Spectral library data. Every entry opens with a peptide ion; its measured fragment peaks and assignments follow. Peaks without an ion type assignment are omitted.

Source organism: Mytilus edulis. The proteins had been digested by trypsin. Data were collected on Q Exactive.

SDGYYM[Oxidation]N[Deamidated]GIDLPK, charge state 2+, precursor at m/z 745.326
129.102	31	y1-H2O
130.086	12	y1-NH3
136.075	100	Y immonium
147.112	28	y1
175.070	12	a2
183.149	16	internal LP-CO
203.066	28	b2
211.143	16	internal LP
226.152	12	y2-H2O
244.165	69	y2
260.086	47	b3
357.249	17	y3
472.274	11	y4
642.380	19	y6
757.406	48	y7
840.445	19	y8-CH4SO
904.442	27	y8
1003.507	19	y9-CH4SO
1067.495	31	y9
Assignment confidence: 99%

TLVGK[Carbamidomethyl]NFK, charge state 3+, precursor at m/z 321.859
72.081	95	V immonium
74.060	42	y1²⁺
84.081	35	K-NH3 immonium
86.097	82	L/I immonium
120.081	18	F immonium
129.102	32	y1-H2O
130.086	14	y1-NH3
147.112	18	y1
187.144	100	a2
215.139	9	b2
294.181	7	y2
325.684	12	y5²⁺
357.188	11	internal GK[Carbamidomethyl]N
375.218	15	y6²⁺
408.223	14	y3
504.257	5	internal GK[Carbamidomethyl]NF
593.341	6	y4
633.334	6	y5-NH3
650.360	45	y5
749.427	5	y6
Assignment confidence: 90%